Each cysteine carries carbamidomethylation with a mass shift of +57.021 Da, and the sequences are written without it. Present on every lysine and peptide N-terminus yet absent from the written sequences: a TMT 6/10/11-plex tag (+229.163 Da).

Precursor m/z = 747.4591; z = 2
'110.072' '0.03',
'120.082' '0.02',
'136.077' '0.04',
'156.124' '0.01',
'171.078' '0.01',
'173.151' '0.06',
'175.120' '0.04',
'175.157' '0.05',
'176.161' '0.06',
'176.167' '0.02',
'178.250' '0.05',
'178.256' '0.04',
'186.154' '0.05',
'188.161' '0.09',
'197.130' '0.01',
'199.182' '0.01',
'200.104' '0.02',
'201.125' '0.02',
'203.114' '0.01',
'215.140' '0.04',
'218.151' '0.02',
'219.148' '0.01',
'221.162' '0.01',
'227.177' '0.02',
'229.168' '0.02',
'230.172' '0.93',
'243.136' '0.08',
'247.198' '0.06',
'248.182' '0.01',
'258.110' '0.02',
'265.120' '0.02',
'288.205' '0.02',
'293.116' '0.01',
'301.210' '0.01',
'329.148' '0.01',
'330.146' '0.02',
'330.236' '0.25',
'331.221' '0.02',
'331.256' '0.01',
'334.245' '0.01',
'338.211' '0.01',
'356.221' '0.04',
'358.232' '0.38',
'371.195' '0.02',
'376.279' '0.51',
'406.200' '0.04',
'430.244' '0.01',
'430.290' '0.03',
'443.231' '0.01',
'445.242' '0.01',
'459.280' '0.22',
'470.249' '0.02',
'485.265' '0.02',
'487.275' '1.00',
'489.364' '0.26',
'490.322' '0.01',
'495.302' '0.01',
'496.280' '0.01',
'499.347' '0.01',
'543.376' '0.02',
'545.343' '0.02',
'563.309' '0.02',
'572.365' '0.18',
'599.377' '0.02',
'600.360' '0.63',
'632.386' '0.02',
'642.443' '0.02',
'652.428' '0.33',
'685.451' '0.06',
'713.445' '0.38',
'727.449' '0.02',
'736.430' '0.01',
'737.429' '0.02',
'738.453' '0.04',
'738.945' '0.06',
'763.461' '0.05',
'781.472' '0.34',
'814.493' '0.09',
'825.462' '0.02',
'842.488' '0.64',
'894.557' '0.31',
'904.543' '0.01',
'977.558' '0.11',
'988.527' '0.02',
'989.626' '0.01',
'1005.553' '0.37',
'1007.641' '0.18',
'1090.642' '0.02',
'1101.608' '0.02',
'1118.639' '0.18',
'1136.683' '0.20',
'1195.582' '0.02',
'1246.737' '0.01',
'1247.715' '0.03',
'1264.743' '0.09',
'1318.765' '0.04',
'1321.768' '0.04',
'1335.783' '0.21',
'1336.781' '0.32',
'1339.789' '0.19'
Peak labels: 487.275: b2; 230.172: intact tag; 842.488: b5; 600.360: b3; 376.279: y1; 358.232: b1; 713.445: b4; 1005.553: b6; 781.472: y4; 652.428: y3; 894.557: y5; 489.364: y2; 330.236: a1; 459.280: a2; 1136.683: y7; 572.365: a3; 1007.641: y6; 1118.639: b7; 977.558: a6; 814.493: a5; 243.136: internal-EI; 738.945: p-NH3^2+; 685.451: a4; 763.461: y4-H2O; 136.077: imm. Y; 215.140: internal-EI-CO; 406.200: internal-IEY; 356.221: internal-EII; 738.453: p-H2O^2+; 825.462: b5-NH3; 470.249: b2-NH3; 485.265: internal-EIIE; 227.177: internal-II; 1090.642: a7; 988.527: b6-NH3; 265.120: internal-EY-CO; 1101.608: b7-NH3; 293.116: internal-EY; 199.182: internal-II-CO; 989.626: y6-H2O; 338.211: internal-EII-H2O
Interpretation: QEIIEYLK, 0.99
Mods: only the fixed ones
Error: +8.7 ppm
Explained intensity: 79%
Protein match: Methyltransferase FkbM family (Dhaf_4179, B8FTU5)
Species: Desulfitobacterium hafniense
Neutral mass: 1492.904 Da
Stretches of unproven order: none

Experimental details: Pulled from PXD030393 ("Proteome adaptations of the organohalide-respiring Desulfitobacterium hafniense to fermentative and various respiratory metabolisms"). Sample origin: Desulfitobacterium hafniense DCB-2. The sample: strain: DCB-2; material: cells; extract: OFF-Gel peptide fraction; fraction: 02. Protein digestion was performed with trypsin. Mass spectrometer: Orbitrap Fusion Lumos. Fragmentation method: HCD.